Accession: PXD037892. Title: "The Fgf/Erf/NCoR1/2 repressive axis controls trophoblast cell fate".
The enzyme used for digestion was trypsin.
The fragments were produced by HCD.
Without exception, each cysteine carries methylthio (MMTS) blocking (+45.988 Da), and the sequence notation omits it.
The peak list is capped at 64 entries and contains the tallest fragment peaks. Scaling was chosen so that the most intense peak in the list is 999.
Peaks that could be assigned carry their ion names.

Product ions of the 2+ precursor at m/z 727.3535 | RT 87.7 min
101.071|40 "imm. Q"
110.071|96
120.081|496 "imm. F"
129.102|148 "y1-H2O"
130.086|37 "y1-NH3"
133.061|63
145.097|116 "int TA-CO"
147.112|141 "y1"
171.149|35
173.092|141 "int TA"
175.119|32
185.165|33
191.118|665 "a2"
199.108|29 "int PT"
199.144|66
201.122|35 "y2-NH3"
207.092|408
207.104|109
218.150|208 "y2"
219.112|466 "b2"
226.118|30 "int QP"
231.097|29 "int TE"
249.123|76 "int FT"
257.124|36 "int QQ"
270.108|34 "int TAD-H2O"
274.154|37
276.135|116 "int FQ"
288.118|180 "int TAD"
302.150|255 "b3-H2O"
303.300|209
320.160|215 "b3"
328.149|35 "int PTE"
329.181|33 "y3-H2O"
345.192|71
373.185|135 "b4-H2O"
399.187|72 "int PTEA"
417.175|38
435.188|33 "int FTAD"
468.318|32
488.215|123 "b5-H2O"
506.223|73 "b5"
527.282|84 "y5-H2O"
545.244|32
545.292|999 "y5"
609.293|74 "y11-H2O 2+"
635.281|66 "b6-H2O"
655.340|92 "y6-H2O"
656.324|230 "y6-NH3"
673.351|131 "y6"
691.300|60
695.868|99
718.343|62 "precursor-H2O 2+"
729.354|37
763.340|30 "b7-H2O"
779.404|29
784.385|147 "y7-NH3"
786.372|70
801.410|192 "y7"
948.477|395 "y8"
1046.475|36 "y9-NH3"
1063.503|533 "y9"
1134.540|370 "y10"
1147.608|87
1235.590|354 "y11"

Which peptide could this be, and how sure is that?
{"AFTADFQQPTEAK": 0.99}

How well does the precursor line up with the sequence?
The expected m/z is 727.3515, making the error +2.7 ppm.

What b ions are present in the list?
b2, b3 and b5.